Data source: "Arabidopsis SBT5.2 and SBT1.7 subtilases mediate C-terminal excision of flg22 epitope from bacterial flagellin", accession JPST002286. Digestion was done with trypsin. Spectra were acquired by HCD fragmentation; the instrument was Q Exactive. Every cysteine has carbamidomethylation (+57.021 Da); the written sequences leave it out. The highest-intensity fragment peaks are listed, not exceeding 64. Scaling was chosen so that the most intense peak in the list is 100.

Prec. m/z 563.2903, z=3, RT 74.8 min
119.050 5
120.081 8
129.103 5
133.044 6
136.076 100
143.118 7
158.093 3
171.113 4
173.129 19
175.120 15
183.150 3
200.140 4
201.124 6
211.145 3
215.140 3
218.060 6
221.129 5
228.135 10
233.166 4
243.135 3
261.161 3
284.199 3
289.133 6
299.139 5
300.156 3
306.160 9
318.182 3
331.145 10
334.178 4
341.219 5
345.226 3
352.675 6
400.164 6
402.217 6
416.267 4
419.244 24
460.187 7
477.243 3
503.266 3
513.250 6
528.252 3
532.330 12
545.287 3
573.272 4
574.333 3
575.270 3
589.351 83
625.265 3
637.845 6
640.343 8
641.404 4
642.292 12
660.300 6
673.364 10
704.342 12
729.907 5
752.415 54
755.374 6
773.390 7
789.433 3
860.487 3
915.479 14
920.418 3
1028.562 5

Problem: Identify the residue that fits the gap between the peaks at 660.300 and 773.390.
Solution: Observed difference: 113.090. Matching residue: leucine or isoleucine (L/I). Residue mass: 113.084.

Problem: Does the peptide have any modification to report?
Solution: Modifications to report: none.

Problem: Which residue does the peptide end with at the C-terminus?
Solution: Arginine (R).

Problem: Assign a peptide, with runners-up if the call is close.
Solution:
- SLCGLELYYGILMR (0.99)

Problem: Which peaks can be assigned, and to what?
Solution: immonium Y = 136.076 | y5 = 589.351 | y6 = 752.415 | y3 = 419.244 | a2 = 173.129 | y1 = 175.120 | y7 = 915.479 | y4 = 532.330 | b6-H2O = 642.292 | int LCG = 331.145 | y2 = 306.160 | int CGLE = 460.187 | b7 = 773.390 | int GL-CO = 143.118 | b6 = 660.300 | b5-H2O = 513.250 | b2 = 201.124 | b7-H2O = 755.374 | y2-NH3 = 289.133 | immonium C(cam) = 133.044 | b4-H2O = 400.164 | y3-NH3 = 402.217 | int CG = 218.060 | y8 = 1028.562 | int GL = 171.113 | int YGI = 334.178 | int GLE = 300.156 | int GIL = 284.199 | y1-NH3 = 158.093 | int LE = 243.135 | int LE-CO = 215.140